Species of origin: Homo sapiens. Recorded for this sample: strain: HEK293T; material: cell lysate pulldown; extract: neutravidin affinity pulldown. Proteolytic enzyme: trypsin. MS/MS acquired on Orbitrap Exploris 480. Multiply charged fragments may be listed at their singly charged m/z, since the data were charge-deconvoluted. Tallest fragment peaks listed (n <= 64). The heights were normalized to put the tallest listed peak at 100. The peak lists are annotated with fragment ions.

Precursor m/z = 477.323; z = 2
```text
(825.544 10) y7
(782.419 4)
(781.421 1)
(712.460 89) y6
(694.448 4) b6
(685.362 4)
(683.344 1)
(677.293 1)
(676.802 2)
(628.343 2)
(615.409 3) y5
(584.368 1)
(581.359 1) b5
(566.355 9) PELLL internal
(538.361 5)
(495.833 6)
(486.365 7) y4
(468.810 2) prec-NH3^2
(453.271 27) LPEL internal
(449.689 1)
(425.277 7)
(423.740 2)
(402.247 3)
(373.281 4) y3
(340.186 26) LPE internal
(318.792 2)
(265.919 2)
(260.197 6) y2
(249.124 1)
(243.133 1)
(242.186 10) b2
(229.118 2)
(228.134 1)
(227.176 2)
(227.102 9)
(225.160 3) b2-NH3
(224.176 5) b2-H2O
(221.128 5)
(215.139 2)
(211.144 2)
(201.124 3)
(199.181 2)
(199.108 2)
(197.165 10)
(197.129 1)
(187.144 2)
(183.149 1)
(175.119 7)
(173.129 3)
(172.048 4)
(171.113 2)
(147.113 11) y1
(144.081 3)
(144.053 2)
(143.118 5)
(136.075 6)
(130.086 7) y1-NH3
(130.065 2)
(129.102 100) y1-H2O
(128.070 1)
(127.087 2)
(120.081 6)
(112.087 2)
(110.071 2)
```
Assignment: KLPELLLK
Conf.: 0.99
Modifications: none; Formula: C46H84N10O11; Matched intensity: 70%; Source protein: Acetyl-CoA carboxylase 1 (ACACA, Q13085); Protein positions: 217-224; Neutral mass: 952.631 Da; Specificity: one end was not made by the enzyme